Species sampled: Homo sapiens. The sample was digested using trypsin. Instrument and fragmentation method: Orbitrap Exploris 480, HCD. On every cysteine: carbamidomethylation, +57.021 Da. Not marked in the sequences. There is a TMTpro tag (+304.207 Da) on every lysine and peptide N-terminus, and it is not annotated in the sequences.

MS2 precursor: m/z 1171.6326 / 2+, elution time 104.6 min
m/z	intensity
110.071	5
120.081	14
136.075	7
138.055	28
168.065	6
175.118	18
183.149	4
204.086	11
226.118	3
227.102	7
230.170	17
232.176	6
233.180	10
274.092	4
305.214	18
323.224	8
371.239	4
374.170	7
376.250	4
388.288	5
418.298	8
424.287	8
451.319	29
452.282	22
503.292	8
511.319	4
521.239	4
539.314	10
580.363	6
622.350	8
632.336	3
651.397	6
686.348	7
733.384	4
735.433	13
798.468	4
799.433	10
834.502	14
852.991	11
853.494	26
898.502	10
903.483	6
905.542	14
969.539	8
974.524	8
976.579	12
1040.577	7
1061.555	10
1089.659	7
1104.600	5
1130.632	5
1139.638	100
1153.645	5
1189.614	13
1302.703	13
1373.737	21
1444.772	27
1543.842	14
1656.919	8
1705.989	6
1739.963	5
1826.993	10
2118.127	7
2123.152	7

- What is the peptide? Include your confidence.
  FSM[Oxidation]LVAAIQSAGLTETLNR (confidence 99%)

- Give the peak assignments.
  120.08	Imm-F
175.12	y1
305.21	whole tag
424.29	a1
452.28	b1
503.29	y4
511.32	a2
539.31	b2
622.35	b3-CH4SO
632.34	y5
686.35	b3
733.38	y6
735.43	b4-CH4SO
799.43	b4
834.50	b5-CH4SO
898.50	b5
903.48	y8
905.54	b6-CH4SO
969.54	b6
974.52	y9
976.58	b7-CH4SO
1040.58	b7
1061.56	y10
1089.66	b8-CH4SO
1139.64	precursor-CH4SO++
1189.61	y11
1302.70	y12
1373.74	y13
1444.77	y14
1543.84	y15
1656.92	y16
1739.96	y17-CH4SO
1826.99	y18-CH4SO

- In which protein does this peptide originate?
  Transforming growth factor-beta-induced protein ig-h3 (TGFBI, Q15582), residues 515 to 533.